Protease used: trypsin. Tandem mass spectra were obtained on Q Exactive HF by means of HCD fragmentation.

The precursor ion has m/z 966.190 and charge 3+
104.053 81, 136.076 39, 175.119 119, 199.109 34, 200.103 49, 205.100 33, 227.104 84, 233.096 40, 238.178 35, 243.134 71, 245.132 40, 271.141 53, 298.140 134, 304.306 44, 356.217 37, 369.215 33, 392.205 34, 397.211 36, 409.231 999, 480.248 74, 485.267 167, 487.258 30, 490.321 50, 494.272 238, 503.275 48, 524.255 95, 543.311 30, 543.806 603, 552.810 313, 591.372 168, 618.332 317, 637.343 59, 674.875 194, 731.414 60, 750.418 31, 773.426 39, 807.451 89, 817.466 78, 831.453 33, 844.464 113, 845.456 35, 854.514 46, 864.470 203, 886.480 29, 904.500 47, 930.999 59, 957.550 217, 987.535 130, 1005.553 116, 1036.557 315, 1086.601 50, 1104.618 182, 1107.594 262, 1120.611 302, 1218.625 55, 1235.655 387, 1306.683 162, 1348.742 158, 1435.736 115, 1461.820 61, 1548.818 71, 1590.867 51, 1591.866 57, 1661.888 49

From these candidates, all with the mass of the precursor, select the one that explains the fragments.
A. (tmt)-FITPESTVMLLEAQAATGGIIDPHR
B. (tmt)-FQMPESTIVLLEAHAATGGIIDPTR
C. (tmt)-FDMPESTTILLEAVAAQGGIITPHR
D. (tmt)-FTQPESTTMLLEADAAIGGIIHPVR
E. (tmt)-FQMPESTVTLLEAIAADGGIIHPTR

(tmt)-FITPESTVMLLEAQAATGGIIDPHR, option A.

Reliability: 99%
Fragment annotation: M immonium (104.053) | y1 (175.119) | int TP (199.109) | int AQ (200.103) | int PE (227.104) | int LE (243.134) | int ML (245.132) | int AQA (271.141) | int LLE (356.217) | y3-NH3 (392.205) | y3 (409.231) | int MLLE (487.258) | b2 (490.321) | y4 (524.255) | b3 (591.372) | y12++ (618.332) | y5 (637.343) | y7 (807.451) | b5 (817.466) | y16++ (831.453) | y8 (864.470) | b6-H2O (886.480) | b6 (904.500) | b7-H2O (987.535) | b7 (1005.553) | y10 (1036.557) | b8-H2O (1086.601) | b8 (1104.618) | y11 (1107.594) | y12-NH3 (1218.625) | b9 (1235.655) | y13 (1306.683) | b10 (1348.742) | y14 (1435.736) | b11 (1461.820) | y15 (1548.818) | b12 (1590.867) | b12 iso1 (1591.866)